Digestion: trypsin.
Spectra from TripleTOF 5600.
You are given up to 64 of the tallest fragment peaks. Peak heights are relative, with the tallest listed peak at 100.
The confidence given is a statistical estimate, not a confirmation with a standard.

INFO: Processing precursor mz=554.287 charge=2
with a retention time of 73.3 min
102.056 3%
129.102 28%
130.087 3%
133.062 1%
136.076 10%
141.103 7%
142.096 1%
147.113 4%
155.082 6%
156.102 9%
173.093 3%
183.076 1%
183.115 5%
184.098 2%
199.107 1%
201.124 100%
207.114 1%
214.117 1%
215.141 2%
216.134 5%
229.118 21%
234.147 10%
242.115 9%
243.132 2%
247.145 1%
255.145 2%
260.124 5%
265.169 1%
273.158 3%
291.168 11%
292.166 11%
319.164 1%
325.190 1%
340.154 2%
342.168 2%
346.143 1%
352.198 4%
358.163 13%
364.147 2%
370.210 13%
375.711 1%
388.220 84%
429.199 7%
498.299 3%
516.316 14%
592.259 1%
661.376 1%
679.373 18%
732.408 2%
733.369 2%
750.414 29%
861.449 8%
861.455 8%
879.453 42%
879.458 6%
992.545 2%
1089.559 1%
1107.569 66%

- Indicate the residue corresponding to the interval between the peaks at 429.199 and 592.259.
  Delta = 163.060; match: tyrosine (Y) (residue mass 163.063).

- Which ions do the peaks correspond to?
  147.11 [y1 +K]; 234.15 [y2 +S]; 291.17 [y3 +G]; 388.22 [y4 +P]; 516.32 [y5 +K]; 679.37 [y6 +Y]; 750.41 [y7 +A]; 375.71 [y7^2+]; 879.46 [y8 +E]; 992.55 [y9 +I]; 229.12 [b2 +DI]; 358.16 [b3 +E]; 429.20 [b4 +A]; 592.26 [b5 +Y]; 129.10 [y1-H2O]; 130.09 [y1-NH3]; 216.13 [y2-H2O]; 273.16 [y3-H2O]; 370.21 [y4-H2O]; 498.30 [y5-H2O]; 661.38 [y6-H2O]; 732.41 [y7-H2O]; 861.45 [y8-H2O]; 340.15 [b3-H2O]; 201.12 [a2]; 1107.57 [precursor]; 155.08 [internal PG]; 215.14 [internal IE-CO]; 242.12 [internal PGS]; 243.13 [internal IE]; 292.17 [internal YK]; 102.06 [E immonium]; 136.08 [Y immonium]

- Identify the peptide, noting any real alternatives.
  DIEAYKPGSK
Estimated probability: 99%

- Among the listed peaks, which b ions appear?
  b2, b3, b4 and b5.

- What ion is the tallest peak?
  m/z 201.124 is a2: the first 2 residues (DI), charge 1+, minus CO.

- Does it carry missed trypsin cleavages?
  None.

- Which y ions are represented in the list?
  y1, y2, y3, y4, y5, y6, y7, y8 and y9.